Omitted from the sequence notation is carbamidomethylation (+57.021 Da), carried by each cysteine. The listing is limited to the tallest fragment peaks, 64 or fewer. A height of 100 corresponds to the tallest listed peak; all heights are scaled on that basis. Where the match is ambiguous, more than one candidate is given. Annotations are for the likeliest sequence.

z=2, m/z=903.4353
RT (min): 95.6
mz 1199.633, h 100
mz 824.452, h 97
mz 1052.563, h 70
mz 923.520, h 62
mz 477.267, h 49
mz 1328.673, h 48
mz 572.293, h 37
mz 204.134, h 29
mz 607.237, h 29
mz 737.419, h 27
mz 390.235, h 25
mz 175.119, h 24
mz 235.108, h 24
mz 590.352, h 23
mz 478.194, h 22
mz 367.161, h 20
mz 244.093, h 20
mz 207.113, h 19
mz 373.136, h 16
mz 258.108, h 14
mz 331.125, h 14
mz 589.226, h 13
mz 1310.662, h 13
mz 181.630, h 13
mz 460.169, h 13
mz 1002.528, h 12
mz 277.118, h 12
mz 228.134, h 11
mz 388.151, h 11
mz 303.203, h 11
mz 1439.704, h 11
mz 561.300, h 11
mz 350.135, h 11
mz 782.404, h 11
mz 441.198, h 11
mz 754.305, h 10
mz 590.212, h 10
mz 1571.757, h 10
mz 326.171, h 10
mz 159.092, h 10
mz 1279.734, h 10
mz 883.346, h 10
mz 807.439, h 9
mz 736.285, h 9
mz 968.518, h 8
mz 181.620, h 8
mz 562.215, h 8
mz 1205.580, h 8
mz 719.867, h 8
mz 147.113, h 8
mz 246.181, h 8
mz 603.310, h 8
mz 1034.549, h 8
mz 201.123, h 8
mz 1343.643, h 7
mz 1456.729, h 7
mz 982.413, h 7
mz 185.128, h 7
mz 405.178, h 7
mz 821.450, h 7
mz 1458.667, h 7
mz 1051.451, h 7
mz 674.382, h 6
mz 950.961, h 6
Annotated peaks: y1 = 147.11; int LS = 201.12; y2 = 204.13; a2 = 207.11; b2 = 235.11; int DQ = 244.09; int QE = 258.11; int EF = 277.12; y3 = 303.20; int SDQ = 331.13; b3 = 350.14; int DQE = 373.14; y4 = 390.24; int QEF = 405.18; int SDQE = 460.17; y5 = 477.27; b4 = 478.19; b5-H2O = 589.23; b5-NH3 = 590.21; y6 = 590.35; b5 = 607.24; y13-H2O^2+ = 719.87; y7 = 737.42; b6 = 754.31; y8 = 824.45; b7 = 883.35; y9 = 923.52; b8 = 982.41; y10-H2O = 1034.55; y10 = 1052.56; y11 = 1199.63; y12-H2O = 1310.66; y12 = 1328.67; y13-NH3 = 1439.70; y13 = 1456.73; y14 = 1571.76
Best hit: FSDQEFEVSFLSSVGK
ID confidence: 99%
Chemical formula: C82H120N18O28
Monoisotopic mass: 1804.8519 Da
Explained intensity: 74%

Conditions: Sample species: Cricetulus griseus. Recorded for this sample: strain: CHO-K1GS (non-antibody producing); material: cell pellet; medium: CD FortiCHO with 4 mM L-glutamine; treatment: cycloheximide before harvest; dose: 100 µg/ml for 5 min; time: 96 h (exponential phase). Protease used: trypsin. The peptide ions were fragmented by HCD; the mass spectrometer was Orbitrap Eclipse.